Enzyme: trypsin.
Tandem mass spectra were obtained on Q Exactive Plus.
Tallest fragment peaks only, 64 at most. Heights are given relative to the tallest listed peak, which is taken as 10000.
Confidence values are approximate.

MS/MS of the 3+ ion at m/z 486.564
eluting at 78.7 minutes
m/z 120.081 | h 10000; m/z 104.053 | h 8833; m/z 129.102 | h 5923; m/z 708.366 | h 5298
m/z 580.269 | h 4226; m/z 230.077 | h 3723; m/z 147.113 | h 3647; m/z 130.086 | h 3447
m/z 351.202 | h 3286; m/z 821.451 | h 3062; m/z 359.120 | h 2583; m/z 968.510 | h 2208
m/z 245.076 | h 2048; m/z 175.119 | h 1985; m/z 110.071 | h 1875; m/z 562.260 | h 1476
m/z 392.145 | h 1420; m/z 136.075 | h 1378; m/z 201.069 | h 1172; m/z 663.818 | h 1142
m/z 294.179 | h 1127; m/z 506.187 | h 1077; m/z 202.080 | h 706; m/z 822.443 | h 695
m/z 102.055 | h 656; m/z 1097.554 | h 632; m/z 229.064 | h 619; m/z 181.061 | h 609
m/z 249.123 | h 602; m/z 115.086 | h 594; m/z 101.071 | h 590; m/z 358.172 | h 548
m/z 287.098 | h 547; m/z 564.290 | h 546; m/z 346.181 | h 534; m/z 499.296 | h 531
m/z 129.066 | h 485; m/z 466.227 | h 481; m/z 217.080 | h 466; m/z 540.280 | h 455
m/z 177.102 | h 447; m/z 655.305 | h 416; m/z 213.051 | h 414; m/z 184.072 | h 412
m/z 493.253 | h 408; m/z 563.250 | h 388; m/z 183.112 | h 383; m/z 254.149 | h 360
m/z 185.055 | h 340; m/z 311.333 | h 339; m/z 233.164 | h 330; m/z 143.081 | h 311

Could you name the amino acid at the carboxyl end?
Lysine, symbol K.

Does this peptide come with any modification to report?
No reportable modification.

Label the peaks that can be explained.
y1 147.113 | y2 294.179 | y3 351.202 | y4 466.227 | y5 580.269 | y6 708.366 | y7 821.451 | y8 968.510 | y9 1097.554 | y11^2+ 663.818 | y1-H2O 129.102 | y1-NH3 130.086 | y5-H2O 562.260 | y5-NH3 563.250 | y9-H2O^2+ 540.280 | y11-NH3^2+ 655.305 | b2-NH3 229.064 | internal-ND-CO 202.080 | internal-DE-CO 217.080 | internal-ND 230.077 | internal-DE 245.076 | internal-NDG 287.098 | internal-KND 358.172 | internal-NDE 359.120 | internal-DEF 392.145 | internal-NDEF 506.187 | immonium E 102.055 | immonium M 104.053 | immonium F 120.081

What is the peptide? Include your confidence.
1) MNDEFIKNDGFK: very strong, 99%